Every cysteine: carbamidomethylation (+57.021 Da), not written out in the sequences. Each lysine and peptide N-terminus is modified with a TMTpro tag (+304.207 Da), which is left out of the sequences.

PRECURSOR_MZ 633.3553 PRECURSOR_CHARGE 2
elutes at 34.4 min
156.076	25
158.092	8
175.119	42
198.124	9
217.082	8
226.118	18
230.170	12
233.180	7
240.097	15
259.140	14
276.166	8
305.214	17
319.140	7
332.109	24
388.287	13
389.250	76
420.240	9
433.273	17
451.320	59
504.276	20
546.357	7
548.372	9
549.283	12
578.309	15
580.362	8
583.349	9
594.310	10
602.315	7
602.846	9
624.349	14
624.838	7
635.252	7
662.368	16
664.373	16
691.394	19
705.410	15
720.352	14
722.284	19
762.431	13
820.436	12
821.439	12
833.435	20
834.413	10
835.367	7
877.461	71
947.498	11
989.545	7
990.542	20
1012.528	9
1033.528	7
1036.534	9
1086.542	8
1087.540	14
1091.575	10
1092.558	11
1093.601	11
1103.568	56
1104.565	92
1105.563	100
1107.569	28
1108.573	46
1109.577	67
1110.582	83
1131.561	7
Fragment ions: y1-NH3 158.092, y1 175.119, y2-NH3 259.140, y2 276.166, intact tag 305.214, internal-SED 332.109, y3 389.250, b1 433.273, y4 504.276, b2 546.357, prec-H2O 2+ 624.349, prec-NH3 2+ 624.838, y6 720.352, b4 762.431, y7 833.435, b5 877.461, b6 990.542
Candidate sequences: {"QLSEDITR": "99%"}
Modifications: only the fixed ones
Elemental formula: C47[13C]7H93N13[15N]2O19
Precursor mass error: +1.0 ppm
Explained intensity: 29%
Bonds covered: 6 of 7
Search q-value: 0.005
Measured neutral mass: 1264.696 Da
Order not shown by the fragments: S3-E4

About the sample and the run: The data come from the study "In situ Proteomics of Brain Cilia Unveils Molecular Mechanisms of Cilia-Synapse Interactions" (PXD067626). The sample was taken from Mus musculus. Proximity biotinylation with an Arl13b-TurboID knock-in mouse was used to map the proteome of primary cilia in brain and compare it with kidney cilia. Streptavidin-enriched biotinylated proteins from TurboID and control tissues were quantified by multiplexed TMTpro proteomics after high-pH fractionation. Experimental condition: extract: streptavidin-enriched biotinylated proteins; fraction: fraction 1. Protease used: trypsin. Peptides were fragmented with HCD.